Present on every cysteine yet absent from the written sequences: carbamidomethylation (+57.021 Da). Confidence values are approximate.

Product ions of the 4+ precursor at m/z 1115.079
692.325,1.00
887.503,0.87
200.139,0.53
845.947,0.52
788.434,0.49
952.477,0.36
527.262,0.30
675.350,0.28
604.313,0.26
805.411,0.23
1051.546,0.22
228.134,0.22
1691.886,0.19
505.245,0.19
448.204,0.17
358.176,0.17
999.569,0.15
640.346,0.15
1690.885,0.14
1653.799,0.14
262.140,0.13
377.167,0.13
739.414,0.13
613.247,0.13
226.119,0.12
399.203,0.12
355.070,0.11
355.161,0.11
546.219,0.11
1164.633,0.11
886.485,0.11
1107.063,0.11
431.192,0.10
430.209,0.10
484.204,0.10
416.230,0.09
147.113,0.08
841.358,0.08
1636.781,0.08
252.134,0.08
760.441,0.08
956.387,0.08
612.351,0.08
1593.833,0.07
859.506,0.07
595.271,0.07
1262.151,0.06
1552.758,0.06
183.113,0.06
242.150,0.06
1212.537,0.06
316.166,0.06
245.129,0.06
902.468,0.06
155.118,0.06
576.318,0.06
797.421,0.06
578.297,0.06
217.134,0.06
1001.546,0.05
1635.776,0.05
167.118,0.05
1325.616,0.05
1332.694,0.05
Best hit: NIPPYFVALVPQEEELDDQKIQVTPPGFQLVFLPFADDK
ID confidence: good, 90%
Runners-up: none
Calculated monoisotopic mass: 4456.2883 Da | Bonds covered: 13 of 38 | Organism: Homo sapiens | Measured neutral mass: 4456.287 Da
Annotation:
y1 +K 147.113
y2 +D 262.140
y3 +D 377.167
y4 +A 448.204
y5 +F 595.271
y6 +P 692.325
y7 +L 805.411
y8 +F 952.477
y9 +V 1051.546
y10 +L 1164.633
y14 1593.833
y14++ 797.421
y15 +P 1690.885
y15++ 845.947
b2 +NI 228.134
a2 200.139
int PF-CO 217.134
int PQ 226.119
int IQ 242.150
int PF 245.129
int PPG 252.134
int PFA 316.166
int PQE 355.161
int PPY 358.176
int PPGF 399.203
int PGFQ 430.209
int PFAD 431.192
int PQEE 484.204
int PPYF 505.245
int PPGFQ 527.262
int PFADD 546.219
int PYFVA 578.297
int PPYFV 604.313
int PQEEE 613.247
int PPGFQL 640.346
int PPYFVA 675.350
y15 isotope 1691.886

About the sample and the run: Sample origin: Homo sapiens. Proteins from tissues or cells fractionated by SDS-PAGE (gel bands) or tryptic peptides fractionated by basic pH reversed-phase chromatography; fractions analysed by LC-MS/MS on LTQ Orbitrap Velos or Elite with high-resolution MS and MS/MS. Experimental condition: clinical group: histologically normal; time: fetal; material: ovary; extract: SDS-PAGE gel protein fractionation; method: gel fractionation, LTQ Orbitrap Velos; fraction: 10. The enzyme used for digestion was trypsin. Fragmentation = HCD.